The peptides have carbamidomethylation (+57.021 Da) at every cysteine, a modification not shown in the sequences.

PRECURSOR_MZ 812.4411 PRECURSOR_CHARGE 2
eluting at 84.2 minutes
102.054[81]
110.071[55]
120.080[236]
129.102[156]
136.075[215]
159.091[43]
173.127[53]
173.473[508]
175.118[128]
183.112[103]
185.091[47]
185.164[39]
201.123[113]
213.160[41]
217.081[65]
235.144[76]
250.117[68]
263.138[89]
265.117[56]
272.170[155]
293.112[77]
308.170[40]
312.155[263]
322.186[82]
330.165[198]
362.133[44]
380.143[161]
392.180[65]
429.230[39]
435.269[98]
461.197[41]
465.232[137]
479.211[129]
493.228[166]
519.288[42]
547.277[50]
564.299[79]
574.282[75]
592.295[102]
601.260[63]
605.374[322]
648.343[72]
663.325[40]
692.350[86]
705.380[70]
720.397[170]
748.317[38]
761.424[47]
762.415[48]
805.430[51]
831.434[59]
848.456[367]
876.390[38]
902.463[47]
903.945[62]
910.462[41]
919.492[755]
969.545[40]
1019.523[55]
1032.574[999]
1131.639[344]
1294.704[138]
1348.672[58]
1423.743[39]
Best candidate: LSEYVLAQDGIIFR - near certain, 99%
Elemental formula: C75H118N18O22 | Error: +0.5 ppm | Explained intensity: 76% | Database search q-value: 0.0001 | Observed mass: 1622.868 Da
Peak labels: y1 +R at 175.118; y2 +F at 322.186; y3 +I at 435.269; y5 +GI at 605.374; y6 +D at 720.397; y7 +Q at 848.456; y8 +A at 919.492; y9 +L at 1032.574; y10 +V at 1131.639; y11 +Y at 1294.704; y12 +E at 1423.743; b2 +LS at 201.123; b3 +E at 330.165; b4 +Y at 493.228; b5 +V at 592.295; b6 +L at 705.380; y7-17 at 831.434; y8-17 at 902.463; b2-18 at 183.112; b3-18 at 312.155; b5-18 at 574.282; a2 at 173.127; a4 at 465.232; a5 at 564.299; int VL-28 at 185.164; int VL at 213.160; int SE at 217.081; int YV-28 at 235.144; int YV at 263.138; int EY-28 at 265.117; int EY at 293.112; int SEY-18 at 362.133; int SEY at 380.143; int EYV at 392.180; int SEYV at 479.211; immonium E at 102.054; immonium F at 120.080; immonium Y at 136.075

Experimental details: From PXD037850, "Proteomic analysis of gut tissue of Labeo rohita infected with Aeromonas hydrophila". Species of origin: Labeo rohita. Proteomic comparison of intestine tissue of Labeo rohita (rohu) infected with Aeromonas hydrophila versus PBS-injected controls, sampled 48 hours after challenge. Label-free discovery proteomics on four pooled samples per group, with targeted SRM validation. Recorded for this sample: material: intestine tissue; treatment: vehicle (PBS injection); time: 48 hours post infection. Protease for the digest: trypsin. The spectra come from Orbitrap Fusion, and fragmentation was by HCD.